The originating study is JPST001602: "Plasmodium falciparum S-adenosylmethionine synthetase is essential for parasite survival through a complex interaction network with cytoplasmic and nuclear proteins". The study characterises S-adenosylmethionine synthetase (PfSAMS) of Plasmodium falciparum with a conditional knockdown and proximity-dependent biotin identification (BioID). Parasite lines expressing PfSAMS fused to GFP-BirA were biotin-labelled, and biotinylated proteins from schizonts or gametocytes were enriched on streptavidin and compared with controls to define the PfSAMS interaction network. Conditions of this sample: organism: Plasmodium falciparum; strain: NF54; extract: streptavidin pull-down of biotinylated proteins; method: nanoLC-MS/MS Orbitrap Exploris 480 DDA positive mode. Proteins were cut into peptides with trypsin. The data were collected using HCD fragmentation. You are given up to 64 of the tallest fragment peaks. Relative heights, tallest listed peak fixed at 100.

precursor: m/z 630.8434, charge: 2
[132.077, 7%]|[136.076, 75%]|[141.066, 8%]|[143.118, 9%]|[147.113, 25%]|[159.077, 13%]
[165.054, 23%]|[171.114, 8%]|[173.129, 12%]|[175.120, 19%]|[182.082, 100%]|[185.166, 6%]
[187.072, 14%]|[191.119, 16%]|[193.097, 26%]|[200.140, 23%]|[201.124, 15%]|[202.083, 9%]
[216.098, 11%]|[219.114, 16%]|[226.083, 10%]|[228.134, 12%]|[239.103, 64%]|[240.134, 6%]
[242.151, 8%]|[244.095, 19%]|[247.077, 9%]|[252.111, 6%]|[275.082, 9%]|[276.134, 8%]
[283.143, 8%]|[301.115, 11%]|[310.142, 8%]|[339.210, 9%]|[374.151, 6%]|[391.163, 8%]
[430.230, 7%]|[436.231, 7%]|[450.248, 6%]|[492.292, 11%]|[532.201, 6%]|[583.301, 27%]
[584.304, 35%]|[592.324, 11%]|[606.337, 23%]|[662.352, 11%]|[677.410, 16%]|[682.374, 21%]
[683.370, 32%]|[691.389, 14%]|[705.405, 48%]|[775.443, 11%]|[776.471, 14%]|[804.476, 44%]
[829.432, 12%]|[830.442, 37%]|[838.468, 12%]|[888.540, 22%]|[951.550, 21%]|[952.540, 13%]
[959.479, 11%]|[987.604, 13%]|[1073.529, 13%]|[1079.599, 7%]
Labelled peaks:
m/z 136.076: Imm-Y
m/z 143.118: a2
m/z 171.114: b2
m/z 182.082: y1
m/z 239.103: y2
m/z 242.151: b3
m/z 276.134: internal FAG
m/z 310.142: y3
m/z 436.231: internal AIHN
m/z 450.248: internal HNVV
m/z 492.292: b5
m/z 606.337: b6
m/z 677.410: a7
m/z 705.405: b7
m/z 804.476: b8
m/z 951.550: b9
m/z 1079.599: b11
Assignment: IGAIHNVVFAGY, probability 99%
Mods: none | Precursor mass error: +4.7 ppm | Share of listed intensity explained: 41% | Measured neutral mass: 1259.672 Da | Residues whose order the peaks leave open: I1-G2, I4-H5